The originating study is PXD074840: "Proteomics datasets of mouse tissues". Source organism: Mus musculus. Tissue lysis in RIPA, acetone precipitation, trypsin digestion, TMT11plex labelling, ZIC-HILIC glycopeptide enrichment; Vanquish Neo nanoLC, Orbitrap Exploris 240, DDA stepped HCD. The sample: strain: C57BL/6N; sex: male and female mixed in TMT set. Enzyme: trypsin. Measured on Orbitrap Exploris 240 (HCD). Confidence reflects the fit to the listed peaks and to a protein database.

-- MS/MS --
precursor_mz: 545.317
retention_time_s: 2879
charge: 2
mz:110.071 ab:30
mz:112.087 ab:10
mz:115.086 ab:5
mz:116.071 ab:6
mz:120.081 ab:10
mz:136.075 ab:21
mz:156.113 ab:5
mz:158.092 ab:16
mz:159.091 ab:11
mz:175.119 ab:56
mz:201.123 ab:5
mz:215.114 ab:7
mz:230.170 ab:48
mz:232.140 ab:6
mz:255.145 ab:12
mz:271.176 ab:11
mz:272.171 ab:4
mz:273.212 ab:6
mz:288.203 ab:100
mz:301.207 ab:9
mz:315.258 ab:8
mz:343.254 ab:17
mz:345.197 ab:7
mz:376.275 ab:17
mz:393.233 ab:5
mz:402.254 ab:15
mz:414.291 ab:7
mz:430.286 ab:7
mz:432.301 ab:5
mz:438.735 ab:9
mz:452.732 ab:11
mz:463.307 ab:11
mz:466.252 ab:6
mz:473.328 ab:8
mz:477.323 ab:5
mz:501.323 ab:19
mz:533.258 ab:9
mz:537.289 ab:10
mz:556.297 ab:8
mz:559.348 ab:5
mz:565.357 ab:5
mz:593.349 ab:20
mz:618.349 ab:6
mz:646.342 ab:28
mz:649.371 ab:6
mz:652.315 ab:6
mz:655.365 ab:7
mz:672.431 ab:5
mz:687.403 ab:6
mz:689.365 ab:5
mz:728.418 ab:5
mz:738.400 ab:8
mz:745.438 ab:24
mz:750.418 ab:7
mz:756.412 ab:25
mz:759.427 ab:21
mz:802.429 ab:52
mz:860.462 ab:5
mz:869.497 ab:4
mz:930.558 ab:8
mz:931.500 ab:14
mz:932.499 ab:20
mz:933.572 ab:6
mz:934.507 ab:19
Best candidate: [+229.1629]-DMGLLVGR 0.95
Modifications: a TMT 6/10/11-plex tag on the N-terminus | Molecular formula: C44[13C]4H85N12[15N]O13S | Calculated monoisotopic mass: 1088.6215 Da | Backbone bonds with an ion: 6 of 7 | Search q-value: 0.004 | Organism: Mus musculus
Peak annotations:
* 112.087 = R-NH3 immonium
* 158.092 = y1-NH3
* 175.119 = y1
* 215.114 = y2-NH3
* 230.170 = cleaved tag
* 232.140 = y2
* 345.197 = b1
* 533.258 = b3
* 618.349 = a4
* 646.342 = b4
* 728.418 = y7-NH3
* 745.438 = y7
* 759.427 = b5